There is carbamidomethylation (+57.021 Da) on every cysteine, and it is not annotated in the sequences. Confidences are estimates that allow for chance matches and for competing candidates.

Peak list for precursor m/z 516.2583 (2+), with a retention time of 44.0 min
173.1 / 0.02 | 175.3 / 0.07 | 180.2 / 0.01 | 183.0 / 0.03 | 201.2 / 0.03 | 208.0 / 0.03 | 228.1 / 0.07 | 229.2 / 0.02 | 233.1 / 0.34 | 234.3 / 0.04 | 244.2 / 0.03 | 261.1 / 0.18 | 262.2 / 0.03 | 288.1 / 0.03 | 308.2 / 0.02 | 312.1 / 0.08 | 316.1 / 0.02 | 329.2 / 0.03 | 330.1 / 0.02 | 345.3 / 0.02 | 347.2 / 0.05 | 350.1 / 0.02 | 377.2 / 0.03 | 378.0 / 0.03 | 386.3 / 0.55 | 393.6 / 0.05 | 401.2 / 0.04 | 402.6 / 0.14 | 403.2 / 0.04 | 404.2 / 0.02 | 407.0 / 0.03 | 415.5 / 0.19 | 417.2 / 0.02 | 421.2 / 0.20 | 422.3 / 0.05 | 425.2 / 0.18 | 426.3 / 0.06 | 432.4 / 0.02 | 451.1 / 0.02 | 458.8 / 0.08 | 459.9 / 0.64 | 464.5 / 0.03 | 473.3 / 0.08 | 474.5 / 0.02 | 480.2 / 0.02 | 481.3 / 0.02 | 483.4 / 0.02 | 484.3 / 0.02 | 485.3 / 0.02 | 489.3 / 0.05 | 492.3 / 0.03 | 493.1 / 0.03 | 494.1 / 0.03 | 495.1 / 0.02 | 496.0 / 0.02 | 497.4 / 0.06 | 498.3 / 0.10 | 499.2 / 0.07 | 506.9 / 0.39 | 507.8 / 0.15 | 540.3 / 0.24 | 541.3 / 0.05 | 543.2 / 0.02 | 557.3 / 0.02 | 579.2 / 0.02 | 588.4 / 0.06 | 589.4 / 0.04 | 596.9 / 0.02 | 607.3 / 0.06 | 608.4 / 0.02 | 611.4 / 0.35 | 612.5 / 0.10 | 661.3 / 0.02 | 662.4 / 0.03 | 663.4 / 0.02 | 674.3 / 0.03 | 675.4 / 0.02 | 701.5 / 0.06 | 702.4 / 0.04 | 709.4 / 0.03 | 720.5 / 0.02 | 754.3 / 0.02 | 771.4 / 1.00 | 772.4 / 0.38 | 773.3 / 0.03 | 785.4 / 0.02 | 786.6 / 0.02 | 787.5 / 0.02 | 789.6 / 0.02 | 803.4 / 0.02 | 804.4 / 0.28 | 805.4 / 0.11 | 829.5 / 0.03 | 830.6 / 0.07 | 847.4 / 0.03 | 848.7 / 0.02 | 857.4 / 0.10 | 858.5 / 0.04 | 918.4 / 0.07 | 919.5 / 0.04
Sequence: IFCADLHR (near certain)
PTMs: only the fixed ones
Precursor mass error: +0.2 ppm
Taxon: Thermaerobacillus caldiproteolyticus
Observed mass: 1030.502 Da
Specificity: one end was not made by the enzyme
Residues the ladder does not order: none
Marked peaks:
175.3	y1
233.1	a2
261.1	b2
312.1	y2
386.3	y6²⁺
403.2	b3-H2O
421.2	b3
422.3	b3 13C
425.2	y3
426.3	y3 13C
459.9	y7²⁺
492.3	b4
506.9	p-H2O²⁺
540.3	y4
541.3	y4 13C
607.3	b5
608.4	b5 13C
611.4	y5
612.5	y5 13C
754.3	y6-NH3
771.4	y6
772.4	y6 13C
857.4	b7
858.5	b7 13C
918.4	y7
919.5	y7 13C

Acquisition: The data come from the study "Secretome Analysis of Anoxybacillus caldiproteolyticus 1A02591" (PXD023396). Sample origin: Thermaerobacillus caldiproteolyticus. Sample conditions: strain: 1A02591; material: culture supernatant (secretome); medium: casein medium (0.3% casein, 0.2% yeast extract, artificial seawater, pH 7.5); time: 12 h growth at 55°C; extract: TCA/acetone precipitated proteins, trypsin digest; genome: JAEILW000000000. Proteolysis was carried out with trypsin. The spectra come from LTQ Orbitrap Elite, and fragmentation was by CID. Expect fragment mass errors of up to 0.5 m/z.